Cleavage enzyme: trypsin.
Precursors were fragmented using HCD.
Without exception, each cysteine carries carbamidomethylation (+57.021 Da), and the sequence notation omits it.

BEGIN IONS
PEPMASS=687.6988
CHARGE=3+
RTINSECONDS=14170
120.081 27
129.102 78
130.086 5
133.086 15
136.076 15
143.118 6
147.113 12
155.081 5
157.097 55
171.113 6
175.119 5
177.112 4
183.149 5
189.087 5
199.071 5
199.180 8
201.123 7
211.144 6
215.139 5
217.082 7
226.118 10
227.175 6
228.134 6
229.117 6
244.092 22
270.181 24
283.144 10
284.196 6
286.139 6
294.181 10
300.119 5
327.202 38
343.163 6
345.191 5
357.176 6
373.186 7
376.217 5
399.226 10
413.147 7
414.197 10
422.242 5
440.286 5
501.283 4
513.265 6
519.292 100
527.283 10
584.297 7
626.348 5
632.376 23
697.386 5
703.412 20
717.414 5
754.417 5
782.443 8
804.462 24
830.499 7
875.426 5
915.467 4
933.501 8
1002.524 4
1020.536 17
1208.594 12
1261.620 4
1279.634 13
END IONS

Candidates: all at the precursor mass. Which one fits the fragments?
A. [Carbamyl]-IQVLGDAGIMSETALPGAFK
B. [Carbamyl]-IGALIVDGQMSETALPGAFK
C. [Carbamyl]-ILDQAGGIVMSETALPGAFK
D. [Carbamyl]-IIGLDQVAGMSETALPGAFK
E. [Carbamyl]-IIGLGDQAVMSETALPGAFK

D: [Carbamyl]-IIGLDQVAGMSETALPGAFK. Matched fragment ions of the b and y series: 10 for A, 12 for B, 13 for C, 16 for D and 13 for E.

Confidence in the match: 90%
Interpreted peaks:
ion	m/z
imm. F	120.081
a1+	129.102
y1-NH3+	130.086
int(IG-CO)	143.118
y1+	147.113
int(PG)	155.081
b1+	157.097
int(IG)	171.113
int(LP-CO)	183.149
int(SE-CO)	189.087
int(SE-H2O)	199.071
int(LD-CO)	201.123
int(LP)	211.144
int(SE)	217.082
int(PGA)	226.118
int(QV)	228.134
int(LD)	229.117
int(DQ)	244.092
b2+	270.181
int(IGL)	284.196
int(GLD)	286.139
y2+	294.181
b3+	327.202
int(DQV)	343.163
int(LDQ)	357.176
int(PGAF)	373.186
int(IGLD)	399.226
int(GLDQ)	414.197
y4+	422.242
b4+	440.286
y5+	519.292
y6+	632.376
y7+	703.412
b7+	782.443
y8+	804.462
y9+	933.501
y10-H2O+	1002.524
y10+	1020.536
y12+	1208.594
y13-H2O+	1261.620
y13+	1279.634